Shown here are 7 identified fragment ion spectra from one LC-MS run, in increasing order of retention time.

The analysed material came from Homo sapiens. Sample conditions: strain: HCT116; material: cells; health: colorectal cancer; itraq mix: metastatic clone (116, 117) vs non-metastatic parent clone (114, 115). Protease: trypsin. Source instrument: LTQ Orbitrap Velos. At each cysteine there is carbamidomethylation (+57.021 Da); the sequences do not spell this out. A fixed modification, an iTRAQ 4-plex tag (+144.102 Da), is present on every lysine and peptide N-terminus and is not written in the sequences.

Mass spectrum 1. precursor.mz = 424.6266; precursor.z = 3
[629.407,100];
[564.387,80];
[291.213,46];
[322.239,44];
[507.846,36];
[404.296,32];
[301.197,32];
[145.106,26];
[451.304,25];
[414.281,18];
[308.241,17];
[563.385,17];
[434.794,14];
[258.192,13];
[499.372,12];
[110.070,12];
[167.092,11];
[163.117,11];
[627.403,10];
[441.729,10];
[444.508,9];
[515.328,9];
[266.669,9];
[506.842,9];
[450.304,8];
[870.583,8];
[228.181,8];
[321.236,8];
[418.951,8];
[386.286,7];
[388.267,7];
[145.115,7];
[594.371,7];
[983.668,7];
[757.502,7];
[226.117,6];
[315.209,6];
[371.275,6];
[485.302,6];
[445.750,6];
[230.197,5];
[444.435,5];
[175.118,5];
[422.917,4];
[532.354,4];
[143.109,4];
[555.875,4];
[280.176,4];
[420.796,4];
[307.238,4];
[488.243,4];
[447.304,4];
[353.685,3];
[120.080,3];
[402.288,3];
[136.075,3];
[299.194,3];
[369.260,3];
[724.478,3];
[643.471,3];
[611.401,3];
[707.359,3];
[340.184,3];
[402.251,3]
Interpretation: ILKPQLK [0.99]
Intensity explained: 49% | Measured neutral mass: 1270.858 Da
Peaks accounted for:
[629.407,100] "y(4)";
[564.387,80] "unknown";
[291.213,46] "y(1)";
[322.239,44] "b(3)^2+";
[507.846,36] "y(6)^2+";
[404.296,32] "y(2)";
[301.197,32] "unknown";
[145.106,26] "tag ion";
[451.304,25] "y(5)^2+";
[414.281,18] "unknown";
[308.241,17] "unknown";
[563.385,17] "unknown";
[434.794,14] "b(5)^2+";
[258.192,13] "b(1)";
[499.372,12] "unknown";
[110.070,12] "unknown";
[167.092,11] "unknown";
[163.117,11] "unknown";
[627.403,10] "unknown";
[441.729,10] "unknown";
[444.508,9] "unknown";
[515.328,9] "y(3)-NH3";
[266.669,9] "unknown";
[506.842,9] "unknown";
[450.304,8] "unknown";
[870.583,8] "unknown";
[228.181,8] "unknown";
[321.236,8] "unknown";
[418.951,8] "precursor-NH3^3+";
[386.286,7] "y(2)-H2O";
[388.267,7] "unknown";
[145.115,7] "unknown";
[594.371,7] "unknown";
[983.668,7] "unknown";
[757.502,7] "unknown";
[226.117,6] "int(PQ)";
[315.209,6] "y(4)^2+";
[371.275,6] "b(2)";
[485.302,6] "unknown";
[445.750,6] "unknown";
[230.197,5] "a(1)";
[444.435,5] "unknown";
[175.118,5] "unknown";
[422.917,4] "unknown";
[532.354,4] "y(3)";
[143.109,4] "unknown";
[555.875,4] "unknown";
[280.176,4] "unknown";
[420.796,4] "unknown";
[307.238,4] "unknown";
[488.243,4] "unknown";
[447.304,4] "unknown";
[353.685,3] "unknown";
[120.080,3] "unknown";
[402.288,3] "unknown";
[136.075,3] "unknown";
[299.194,3] "unknown";
[369.260,3] "unknown";
[724.478,3] "unknown";
[643.471,3] "b(3)";
[611.401,3] "y(4)-H2O";
[707.359,3] "unknown";
[340.184,3] "unknown";
[402.251,3] "unknown"

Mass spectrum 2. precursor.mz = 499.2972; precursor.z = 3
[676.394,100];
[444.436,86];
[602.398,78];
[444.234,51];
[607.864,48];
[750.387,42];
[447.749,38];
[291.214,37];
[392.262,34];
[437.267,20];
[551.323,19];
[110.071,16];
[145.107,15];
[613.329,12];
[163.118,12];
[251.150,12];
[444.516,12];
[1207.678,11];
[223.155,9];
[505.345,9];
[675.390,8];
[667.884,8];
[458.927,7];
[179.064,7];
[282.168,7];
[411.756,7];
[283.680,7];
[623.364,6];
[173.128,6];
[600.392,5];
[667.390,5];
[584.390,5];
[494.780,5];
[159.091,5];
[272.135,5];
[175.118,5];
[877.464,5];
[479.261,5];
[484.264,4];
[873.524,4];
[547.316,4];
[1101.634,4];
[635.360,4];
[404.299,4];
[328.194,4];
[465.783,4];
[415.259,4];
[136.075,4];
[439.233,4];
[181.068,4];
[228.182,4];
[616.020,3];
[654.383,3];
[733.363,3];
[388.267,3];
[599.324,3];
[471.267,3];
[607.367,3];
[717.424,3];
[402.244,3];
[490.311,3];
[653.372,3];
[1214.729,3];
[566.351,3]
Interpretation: HLLDRDPLTK [0.99]
Intensity explained: 42% | Measured neutral mass: 1494.870 Da
Peaks accounted for:
[676.394,100] "unknown";
[444.436,86] "unknown";
[602.398,78] "y(4)";
[444.234,51] "unknown";
[607.864,48] "y(9)^2+";
[750.387,42] "unknown";
[447.749,38] "b(6)^2+";
[291.214,37] "y(1)";
[392.262,34] "y(2)";
[437.267,20] "y(6)^2+";
[551.323,19] "y(8)^2+";
[110.071,16] "imm H";
[145.107,15] "tag ion";
[613.329,12] "unknown";
[163.118,12] "unknown";
[251.150,12] "unknown";
[444.516,12] "unknown";
[1207.678,11] "unknown";
[223.155,9] "unknown";
[505.345,9] "y(3)";
[675.390,8] "unknown";
[667.884,8] "unknown";
[458.927,7] "unknown";
[179.064,7] "unknown";
[282.168,7] "b(1)";
[411.756,7] "unknown";
[283.680,7] "unknown";
[623.364,6] "b(4)";
[173.128,6] "unknown";
[600.392,5] "unknown";
[667.390,5] "unknown";
[584.390,5] "y(4)-H2O";
[494.780,5] "y(7)^2+";
[159.091,5] "unknown";
[272.135,5] "int(DR)";
[175.118,5] "unknown";
[877.464,5] "b(6)-NH3";
[479.261,5] "unknown";
[484.264,4] "unknown";
[873.524,4] "y(6)";
[547.316,4] "unknown";
[1101.634,4] "y(8)";
[635.360,4] "unknown";
[404.299,4] "unknown";
[328.194,4] "unknown";
[465.783,4] "unknown";
[415.259,4] "unknown";
[136.075,4] "unknown";
[439.233,4] "b(6)-NH3^2+";
[181.068,4] "unknown";
[228.182,4] "unknown";
[616.020,3] "unknown";
[654.383,3] "unknown";
[733.363,3] "unknown";
[388.267,3] "unknown";
[599.324,3] "unknown";
[471.267,3] "unknown";
[607.367,3] "unknown";
[717.424,3] "y(5)";
[402.244,3] "unknown";
[490.311,3] "unknown";
[653.372,3] "unknown";
[1214.729,3] "y(9)";
[566.351,3] "unknown"

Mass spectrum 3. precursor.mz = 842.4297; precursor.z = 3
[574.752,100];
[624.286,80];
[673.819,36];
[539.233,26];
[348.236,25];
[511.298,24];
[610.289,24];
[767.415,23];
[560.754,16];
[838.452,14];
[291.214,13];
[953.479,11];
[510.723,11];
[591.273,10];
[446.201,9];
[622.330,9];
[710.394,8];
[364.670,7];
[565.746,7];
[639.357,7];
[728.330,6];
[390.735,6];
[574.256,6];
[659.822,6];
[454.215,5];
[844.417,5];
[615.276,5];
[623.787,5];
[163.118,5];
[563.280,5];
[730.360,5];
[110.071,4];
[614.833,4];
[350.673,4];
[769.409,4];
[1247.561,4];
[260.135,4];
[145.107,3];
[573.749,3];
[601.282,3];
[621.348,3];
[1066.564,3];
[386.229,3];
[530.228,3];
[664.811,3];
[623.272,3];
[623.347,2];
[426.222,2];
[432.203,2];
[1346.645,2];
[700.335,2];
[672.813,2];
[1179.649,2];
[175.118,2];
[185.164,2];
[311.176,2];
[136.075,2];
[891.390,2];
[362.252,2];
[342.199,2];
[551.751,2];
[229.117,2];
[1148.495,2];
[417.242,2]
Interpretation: DGHHHYEGAVVILDAGAQYGK [0.99]
Intensity explained: 82% | Measured neutral mass: 2524.267 Da
Peaks accounted for:
[574.752,100] "b(9)^2+";
[624.286,80] "b(10)^2+";
[673.819,36] "b(11)^2+";
[539.233,26] "b(8)^2+";
[348.236,25] "y(2)";
[511.298,24] "y(3)";
[610.289,24] "unknown";
[767.415,23] "y(6)";
[560.754,16] "unknown";
[838.452,14] "y(7)";
[291.214,13] "y(1)";
[953.479,11] "y(8)";
[510.723,11] "b(7)^2+";
[591.273,10] "b(4)";
[446.201,9] "b(6)^2+";
[622.330,9] "y(4)-NH3";
[710.394,8] "y(5)";
[364.670,7] "b(5)^2+";
[565.746,7] "b(9)-H2O^2+";
[639.357,7] "y(4)";
[728.330,6] "b(5)";
[390.735,6] "unknown";
[574.256,6] "unknown";
[659.822,6] "unknown";
[454.215,5] "b(3)";
[844.417,5] "b(14)^2+";
[615.276,5] "b(10)-H2O^2+";
[623.787,5] "unknown";
[163.118,5] "unknown";
[563.280,5] "a(4)";
[730.360,5] "b(12)^2+";
[110.071,4] "imm H";
[614.833,4] "unknown";
[350.673,4] "unknown";
[769.409,4] "unknown";
[1247.561,4] "b(10)";
[260.135,4] "b(1)";
[145.107,3] "tag ion";
[573.749,3] "unknown";
[601.282,3] "unknown";
[621.348,3] "y(4)-H2O";
[1066.564,3] "y(9)";
[386.229,3] "unknown";
[530.228,3] "b(8)-H2O^2+";
[664.811,3] "b(11)-H2O^2+";
[623.272,3] "unknown";
[623.347,2] "unknown";
[426.222,2] "a(3)";
[432.203,2] "unknown";
[1346.645,2] "unknown";
[700.335,2] "a(5)";
[672.813,2] "unknown";
[1179.649,2] "y(10)";
[175.118,2] "unknown";
[185.164,2] "unknown";
[311.176,2] "unknown";
[136.075,2] "imm Y";
[891.390,2] "b(6)";
[362.252,2] "unknown";
[342.199,2] "int(ILD)";
[551.751,2] "unknown";
[229.117,2] "int(LD)";
[1148.495,2] "b(9)";
[417.242,2] "unknown"

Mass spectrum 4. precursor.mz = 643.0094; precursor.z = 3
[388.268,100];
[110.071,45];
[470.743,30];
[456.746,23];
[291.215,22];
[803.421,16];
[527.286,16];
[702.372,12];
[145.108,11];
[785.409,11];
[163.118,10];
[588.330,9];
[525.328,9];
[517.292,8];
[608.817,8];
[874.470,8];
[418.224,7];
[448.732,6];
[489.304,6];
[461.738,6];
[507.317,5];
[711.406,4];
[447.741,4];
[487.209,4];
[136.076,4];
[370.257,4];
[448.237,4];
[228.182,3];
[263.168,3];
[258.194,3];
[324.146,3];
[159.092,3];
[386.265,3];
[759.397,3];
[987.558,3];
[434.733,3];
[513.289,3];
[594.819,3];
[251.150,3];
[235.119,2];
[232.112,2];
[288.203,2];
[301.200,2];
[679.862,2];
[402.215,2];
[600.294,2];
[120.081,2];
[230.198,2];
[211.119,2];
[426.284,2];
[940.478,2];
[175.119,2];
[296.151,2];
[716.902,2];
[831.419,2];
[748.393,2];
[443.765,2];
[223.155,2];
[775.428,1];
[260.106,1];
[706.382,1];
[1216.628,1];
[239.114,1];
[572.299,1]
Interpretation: ICVANTHLYWHPK [0.99]
Intensity explained: 80% | Measured neutral mass: 1926.006 Da
Peaks accounted for:
[388.268,100] "y(2)";
[110.071,45] "imm H";
[470.743,30] "b(7)^2+";
[456.746,23] "unknown";
[291.215,22] "y(1)";
[803.421,16] "b(6)";
[527.286,16] "b(8)^2+";
[702.372,12] "b(5)";
[145.108,11] "tag ion";
[785.409,11] "b(6)-H2O";
[163.118,10] "unknown";
[588.330,9] "b(4)";
[525.328,9] "y(3)";
[517.292,8] "b(3)";
[608.817,8] "b(9)^2+";
[874.470,8] "y(5)";
[418.224,7] "b(2)";
[448.732,6] "unknown";
[489.304,6] "unknown";
[461.738,6] "b(7)-H2O^2+";
[507.317,5] "y(3)-H2O";
[711.406,4] "y(4)";
[447.741,4] "unknown";
[487.209,4] "int(YWH)";
[136.076,4] "imm Y";
[370.257,4] "y(2)-H2O";
[448.237,4] "unknown";
[228.182,3] "unknown";
[263.168,3] "y(3)^2+";
[258.194,3] "b(1)";
[324.146,3] "int(WH)";
[159.092,3] "imm W";
[386.265,3] "unknown";
[759.397,3] "unknown";
[987.558,3] "y(6)";
[434.733,3] "unknown";
[513.289,3] "unknown";
[594.819,3] "unknown";
[251.150,3] "int(HL)";
[235.119,2] "int(HP)";
[232.112,2] "int(CV-CO)";
[288.203,2] "unknown";
[301.200,2] "unknown";
[679.862,2] "unknown";
[402.215,2] "unknown";
[600.294,2] "int(HLYW)";
[120.081,2] "unknown";
[230.198,2] "a(1)";
[211.119,2] "int(TH-CO)";
[426.284,2] "unknown";
[940.478,2] "b(7)";
[175.119,2] "unknown";
[296.151,2] "int(WH-CO)";
[716.902,2] "unknown";
[831.419,2] "unknown";
[748.393,2] "unknown";
[443.765,2] "unknown";
[223.155,2] "int(HL-CO)";
[775.428,1] "a(6)";
[260.106,1] "int(CV)";
[706.382,1] "unknown";
[1216.628,1] "b(9)";
[239.114,1] "int(TH)";
[572.299,1] "unknown"

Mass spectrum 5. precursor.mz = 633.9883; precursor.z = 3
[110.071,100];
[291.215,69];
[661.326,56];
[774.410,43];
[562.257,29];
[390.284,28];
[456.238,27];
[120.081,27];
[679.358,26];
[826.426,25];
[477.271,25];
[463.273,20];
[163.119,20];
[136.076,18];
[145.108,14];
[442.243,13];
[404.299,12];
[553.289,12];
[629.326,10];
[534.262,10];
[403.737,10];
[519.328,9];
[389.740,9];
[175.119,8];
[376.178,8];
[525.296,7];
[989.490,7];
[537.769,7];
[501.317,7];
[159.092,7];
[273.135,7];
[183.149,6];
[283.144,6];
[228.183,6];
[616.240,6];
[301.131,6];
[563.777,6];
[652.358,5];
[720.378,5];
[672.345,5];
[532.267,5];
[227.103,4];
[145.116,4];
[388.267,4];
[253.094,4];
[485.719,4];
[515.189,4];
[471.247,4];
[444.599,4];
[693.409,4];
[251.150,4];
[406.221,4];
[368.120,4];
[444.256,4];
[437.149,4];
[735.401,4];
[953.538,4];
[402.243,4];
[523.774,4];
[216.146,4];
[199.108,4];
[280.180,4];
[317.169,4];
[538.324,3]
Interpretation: ACWVLHYFCEVK [0.99]
Intensity explained: 67% | Measured neutral mass: 1898.943 Da
Peaks accounted for:
[110.071,100] "imm H";
[291.215,69] "y(1)";
[661.326,56] "b(4)";
[774.410,43] "b(5)";
[562.257,29] "b(3)";
[390.284,28] "y(2)";
[456.238,27] "b(6)^2+";
[120.081,27] "imm F";
[679.358,26] "y(4)";
[826.426,25] "y(5)";
[477.271,25] "unknown";
[463.273,20] "unknown";
[163.119,20] "unknown";
[136.076,18] "imm Y";
[145.108,14] "tag ion";
[442.243,13] "unknown";
[404.299,12] "unknown";
[553.289,12] "unknown";
[629.326,10] "unknown";
[534.262,10] "a(3)";
[403.737,10] "unknown";
[519.328,9] "y(3)";
[389.740,9] "unknown";
[175.119,8] "unknown";
[376.178,8] "b(2)";
[525.296,7] "unknown";
[989.490,7] "y(6)";
[537.769,7] "b(7)^2+";
[501.317,7] "y(3)-H2O";
[159.092,7] "imm W";
[273.135,7] "int(HY-CO)";
[183.149,6] "unknown";
[283.144,6] "unknown";
[228.183,6] "unknown";
[616.240,6] "unknown";
[301.131,6] "int(HY)";
[563.777,6] "y(7)^2+";
[652.358,5] "unknown";
[720.378,5] "unknown";
[672.345,5] "unknown";
[532.267,5] "unknown";
[227.103,4] "unknown";
[145.116,4] "unknown";
[388.267,4] "unknown";
[253.094,4] "unknown";
[485.719,4] "unknown";
[515.189,4] "unknown";
[471.247,4] "unknown";
[444.599,4] "unknown";
[693.409,4] "unknown";
[251.150,4] "int(LH)";
[406.221,4] "unknown";
[368.120,4] "unknown";
[444.256,4] "unknown";
[437.149,4] "int(FCE)";
[735.401,4] "unknown";
[953.538,4] "unknown";
[402.243,4] "unknown";
[523.774,4] "unknown";
[216.146,4] "b(1)";
[199.108,4] "unknown";
[280.180,4] "unknown";
[317.169,4] "unknown";
[538.324,3] "unknown"

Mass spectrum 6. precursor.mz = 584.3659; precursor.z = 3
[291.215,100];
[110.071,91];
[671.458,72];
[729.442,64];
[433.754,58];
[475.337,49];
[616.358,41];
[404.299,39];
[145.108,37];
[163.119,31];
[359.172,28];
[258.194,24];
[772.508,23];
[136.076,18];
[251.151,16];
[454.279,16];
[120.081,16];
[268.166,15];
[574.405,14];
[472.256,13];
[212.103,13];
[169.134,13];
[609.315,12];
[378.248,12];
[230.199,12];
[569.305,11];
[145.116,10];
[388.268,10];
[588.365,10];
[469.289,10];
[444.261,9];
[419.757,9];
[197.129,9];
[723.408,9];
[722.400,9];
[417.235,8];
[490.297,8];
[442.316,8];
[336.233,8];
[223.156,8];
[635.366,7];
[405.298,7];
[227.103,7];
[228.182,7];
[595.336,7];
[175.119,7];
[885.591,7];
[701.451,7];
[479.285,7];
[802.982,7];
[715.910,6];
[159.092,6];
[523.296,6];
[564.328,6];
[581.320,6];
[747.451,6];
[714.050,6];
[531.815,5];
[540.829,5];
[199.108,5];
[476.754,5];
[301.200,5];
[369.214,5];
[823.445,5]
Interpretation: IPNFLHLTPVAIK [0.99]
Intensity explained: 77% | Measured neutral mass: 1750.076 Da
Peaks accounted for:
[291.215,100] "y(1)";
[110.071,91] "imm H";
[671.458,72] "y(5)";
[729.442,64] "b(5)";
[433.754,58] "b(6)^2+";
[475.337,49] "y(3)";
[616.358,41] "b(4)";
[404.299,39] "y(2)";
[145.108,37] "tag ion";
[163.119,31] "unknown";
[359.172,28] "int(PNF)";
[258.194,24] "b(1)";
[772.508,23] "y(6)";
[136.076,18] "unknown";
[251.151,16] "int(LH)";
[454.279,16] "unknown";
[120.081,16] "imm F";
[268.166,15] "int(PVA)";
[574.405,14] "y(4)";
[472.256,13] "int(PNFL)";
[212.103,13] "int(PN)";
[169.134,13] "int(PV-CO)";
[609.315,12] "int(PNFLH)";
[378.248,12] "unknown";
[230.199,12] "a(1)";
[569.305,11] "unknown";
[145.116,10] "unknown";
[388.268,10] "unknown";
[588.365,10] "a(4)";
[469.289,10] "b(3)";
[444.261,9] "unknown";
[419.757,9] "unknown";
[197.129,9] "int(PV)";
[723.408,9] "unknown";
[722.400,9] "int(PNFLHL)";
[417.235,8] "unknown";
[490.297,8] "b(7)^2+";
[442.316,8] "unknown";
[336.233,8] "y(5)^2+";
[223.156,8] "int(LH-CO)";
[635.366,7] "unknown";
[405.298,7] "y(2) iso1";
[227.103,7] "unknown";
[228.182,7] "unknown";
[595.336,7] "unknown";
[175.119,7] "unknown";
[885.591,7] "y(7)";
[701.451,7] "a(5)";
[479.285,7] "unknown";
[802.982,7] "unknown";
[715.910,6] "unknown";
[159.092,6] "unknown";
[523.296,6] "unknown";
[564.328,6] "unknown";
[581.320,6] "unknown";
[747.451,6] "y(12)^2+";
[714.050,6] "unknown";
[531.815,5] "b(8)-H2O^2+";
[540.829,5] "unknown";
[199.108,5] "int(TP)";
[476.754,5] "unknown";
[301.200,5] "unknown";
[369.214,5] "int(TPVA)";
[823.445,5] "unknown"

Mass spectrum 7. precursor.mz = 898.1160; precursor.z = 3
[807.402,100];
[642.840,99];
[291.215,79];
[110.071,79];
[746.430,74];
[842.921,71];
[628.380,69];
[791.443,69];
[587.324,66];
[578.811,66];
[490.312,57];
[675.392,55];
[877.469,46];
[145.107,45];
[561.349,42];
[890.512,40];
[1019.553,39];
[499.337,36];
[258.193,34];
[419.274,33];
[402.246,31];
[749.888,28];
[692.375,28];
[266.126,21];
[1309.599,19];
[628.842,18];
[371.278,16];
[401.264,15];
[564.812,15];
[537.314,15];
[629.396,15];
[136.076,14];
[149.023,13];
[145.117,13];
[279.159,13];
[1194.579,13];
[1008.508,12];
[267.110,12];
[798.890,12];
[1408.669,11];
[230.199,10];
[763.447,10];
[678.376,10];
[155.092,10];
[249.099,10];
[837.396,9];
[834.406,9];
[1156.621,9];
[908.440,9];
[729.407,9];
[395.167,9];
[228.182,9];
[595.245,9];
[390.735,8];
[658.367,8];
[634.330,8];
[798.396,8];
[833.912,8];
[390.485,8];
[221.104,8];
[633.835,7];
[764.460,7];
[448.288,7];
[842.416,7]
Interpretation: ILQEYVEHQVDDAMMANAAQK [0.99]
Intensity explained: 86% | Measured neutral mass: 2691.326 Da
Peaks accounted for:
[807.402,100] "b(12)^2+";
[642.840,99] "b(9)^2+";
[291.215,79] "y(1)";
[110.071,79] "imm H";
[746.430,74] "y(6)";
[842.921,71] "b(13)^2+";
[628.380,69] "b(4)";
[791.443,69] "b(5)";
[587.324,66] "unknown";
[578.811,66] "b(8)^2+";
[490.312,57] "y(3)";
[675.392,55] "y(5)";
[877.469,46] "y(7)";
[145.107,45] "tag ion";
[561.349,42] "y(4)";
[890.512,40] "b(6)";
[1019.553,39] "b(7)";
[499.337,36] "b(3)";
[258.193,34] "b(1)";
[419.274,33] "y(2)";
[402.246,31] "y(2)-NH3";
[749.888,28] "b(11)^2+";
[692.375,28] "b(10)^2+";
[266.126,21] "int(HQ)";
[1309.599,19] "y(11)";
[628.842,18] "unknown";
[371.278,16] "b(2)";
[401.264,15] "y(2)-H2O";
[564.812,15] "unknown";
[537.314,15] "unknown";
[629.396,15] "unknown";
[136.076,14] "imm Y";
[149.023,13] "unknown";
[145.117,13] "unknown";
[279.159,13] "unknown";
[1194.579,13] "y(10)";
[1008.508,12] "y(8)";
[267.110,12] "int(EH)";
[798.890,12] "b(12)-NH3^2+";
[1408.669,11] "y(12)";
[230.199,10] "a(1)";
[763.447,10] "a(5)";
[678.376,10] "unknown";
[155.092,10] "unknown";
[249.099,10] "int(EH-H2O)";
[837.396,9] "y(14)^2+";
[834.406,9] "b(13)-NH3^2+";
[1156.621,9] "b(8)";
[908.440,9] "b(14)^2+";
[729.407,9] "y(6)-NH3";
[395.167,9] "int(EHQ)";
[228.182,9] "unknown";
[595.245,9] "unknown";
[390.735,8] "unknown";
[658.367,8] "y(5)-NH3";
[634.330,8] "b(9)-NH3^2+";
[798.396,8] "b(12)-H2O^2+";
[833.912,8] "b(13)-H2O^2+";
[390.485,8] "unknown";
[221.104,8] "unknown";
[633.835,7] "b(9)-H2O^2+";
[764.460,7] "a(5) iso1";
[448.288,7] "unknown";
[842.416,7] "unknown"